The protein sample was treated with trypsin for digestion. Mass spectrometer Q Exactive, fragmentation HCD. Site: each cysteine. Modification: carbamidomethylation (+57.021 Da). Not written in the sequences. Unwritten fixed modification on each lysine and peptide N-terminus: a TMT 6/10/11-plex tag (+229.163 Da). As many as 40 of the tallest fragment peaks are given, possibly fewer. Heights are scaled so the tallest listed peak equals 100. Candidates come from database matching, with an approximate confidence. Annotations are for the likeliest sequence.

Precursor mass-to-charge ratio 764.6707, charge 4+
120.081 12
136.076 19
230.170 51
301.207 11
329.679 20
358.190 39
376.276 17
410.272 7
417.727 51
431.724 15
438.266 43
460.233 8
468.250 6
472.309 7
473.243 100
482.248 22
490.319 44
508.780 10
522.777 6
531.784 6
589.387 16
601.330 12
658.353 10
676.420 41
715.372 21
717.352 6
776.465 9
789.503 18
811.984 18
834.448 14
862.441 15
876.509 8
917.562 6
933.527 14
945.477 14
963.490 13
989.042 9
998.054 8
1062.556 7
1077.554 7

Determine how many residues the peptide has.
The peptide has 21 residues.

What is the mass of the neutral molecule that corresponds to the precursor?
3054.654 Da, where the mass equals 4 times (m/z − 1.00728).

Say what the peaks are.
473.243 -> b7-H2O 2+; 230.170 -> whole tag; 490.319 -> y2; 438.266 -> b2; 676.420 -> y4; 358.190 -> b5 2+; 482.248 -> b7 2+; 715.372 -> b5; 329.679 -> b4 2+; 136.076 -> immonium Y; 811.984 -> y10 2+; 789.503 -> y5; 376.276 -> y1; 589.387 -> y3; 431.724 -> b6 2+; 862.441 -> b6; 834.448 -> a6; 933.527 -> y12 2+; 945.477 -> b7-H2O; 963.490 -> b7; 120.081 -> immonium F; 601.330 -> b3; 301.207 -> b1; 658.353 -> b4; 776.465 -> y9 2+; 989.042 -> y13-NH3 2+; 876.509 -> y11 2+; 410.272 -> a2; 1062.556 -> b8; 472.309 -> y2-H2O; 717.352 -> b11 2+; 917.562 -> y6; 531.784 -> b8 2+; 522.777 -> b8-H2O 2+

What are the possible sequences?
AHYGGFTVQNEANKYQISVNK
Certainty: 99%

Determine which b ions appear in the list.
b1, b2, b3, b4, b5, b6, b7, b8 and b11.

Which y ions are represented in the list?
y1, y2, y3, y4, y5, y6, y9, y10, y11 and y12.